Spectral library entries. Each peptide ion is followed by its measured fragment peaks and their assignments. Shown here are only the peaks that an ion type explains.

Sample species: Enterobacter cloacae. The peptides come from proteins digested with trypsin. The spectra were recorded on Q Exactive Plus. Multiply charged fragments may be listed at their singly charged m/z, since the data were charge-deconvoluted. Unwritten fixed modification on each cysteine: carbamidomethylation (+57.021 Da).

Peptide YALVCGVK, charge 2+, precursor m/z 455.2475
72.082 76 imm. V
84.082 56 imm. K-NH3
86.097 340 imm. L/I
129.103 127 y1-H2O
130.087 17 y1-NH3
136.076 999 imm. Y
147.113 47 y1
185.165 35 internal LV-CO
207.113 441 a2
213.160 20 internal LV
218.060 20 internal CG
235.108 203 b2
303.203 68 y3
317.129 85 internal VCG
348.194 25 b3
430.213 35 internal LVCG
463.234 210 y4
562.303 210 y5
675.387 440 y6
746.422 306 y7
How sure: very high, 99%

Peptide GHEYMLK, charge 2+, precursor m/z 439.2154
84.082 656 imm. K-NH3
86.097 713 imm. L/I
104.053 183 imm. M
110.072 344 imm. H
129.103 773 y1-H2O
130.087 691 y1-NH3
147.113 905 y1
167.093 473 a2
195.088 999 b2
260.197 326 y2
293.114 270 internal EY
306.119 97 b3-H2O
324.131 420 b3
391.238 103 y3
424.155 131 internal EYM
487.195 469 b4
554.306 109 y4
618.237 344 b5
683.344 407 y5
820.404 375 y6
How sure: very high, 99%

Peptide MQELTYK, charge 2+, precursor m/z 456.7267
74.061 30 imm. T
84.045 35 imm. E-H2O
84.082 64 imm. K-NH3
86.097 86 imm. L/I
101.072 21 imm. Q
104.054 999 imm. M
129.103 128 y1-H2O
130.087 72 y1-NH3
136.076 84 imm. Y
147.113 146 y1
215.140 22 internal LT
243.081 73 b2-NH3
243.135 19 internal EL
258.109 28 internal QE
260.107 94 b2
292.167 25 y2-H2O
310.177 183 y2
326.172 57 internal ELT-H2O
344.183 19 internal ELT
371.194 24 internal QEL
389.150 36 b3
411.224 171 y3
506.301 21 y4-H2O
524.309 102 y4
635.341 54 y5-H2O
636.321 24 y5-NH3
653.352 272 y5
763.399 120 y6-H2O
764.385 277 y6-NH3
781.411 173 y6
How sure: very high, 99%